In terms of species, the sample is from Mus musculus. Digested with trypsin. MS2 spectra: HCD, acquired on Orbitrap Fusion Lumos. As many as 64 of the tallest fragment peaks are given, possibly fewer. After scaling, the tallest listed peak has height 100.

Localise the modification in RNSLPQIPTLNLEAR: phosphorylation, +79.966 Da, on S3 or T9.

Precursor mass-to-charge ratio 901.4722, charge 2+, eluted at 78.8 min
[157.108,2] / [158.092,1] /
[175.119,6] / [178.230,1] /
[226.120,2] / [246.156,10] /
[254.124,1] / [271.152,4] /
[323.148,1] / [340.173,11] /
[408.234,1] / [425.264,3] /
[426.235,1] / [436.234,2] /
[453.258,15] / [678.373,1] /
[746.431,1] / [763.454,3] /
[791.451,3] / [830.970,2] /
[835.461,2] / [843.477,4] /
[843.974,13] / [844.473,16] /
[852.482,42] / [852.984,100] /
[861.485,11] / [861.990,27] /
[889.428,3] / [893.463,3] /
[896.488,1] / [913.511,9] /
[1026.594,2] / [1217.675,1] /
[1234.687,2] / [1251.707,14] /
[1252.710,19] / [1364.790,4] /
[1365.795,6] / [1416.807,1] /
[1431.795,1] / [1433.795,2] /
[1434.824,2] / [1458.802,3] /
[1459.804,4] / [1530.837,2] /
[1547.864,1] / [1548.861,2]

Evidence: y_8 at 913.511, y_11 at 1251.707 and y_12 at 1364.790. Fits S3. Does not fit T9. The site is S3, that is, RNS(ph)LPQIPTLNLEAR.

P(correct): 0.99
Ions assigned:
- 157.108: y_1-18
- 158.092: y_1-17
- 175.119: y_1
- 246.156: y_2
- 254.124: b_2-17
- 271.152: b_2
- 340.173: b_3-98
- 426.235: internal-PTLN
- 453.258: b_4-98
- 678.373: b_6-98
- 791.451: b_7-98
- 852.482: precursor-98(2+)
- 889.428: b_7
- 896.488: y_8-17
- 913.511: y_8
- 1026.594: y_9
- 1234.687: y_11-17
- 1251.707: y_11
- 1252.710: y_11 iso1
- 1364.790: y_12
- 1458.802: b_13-98
- 1459.804: b_13-98 iso1
- 1547.864: y_14-98
- 1548.861: y_14-98 iso1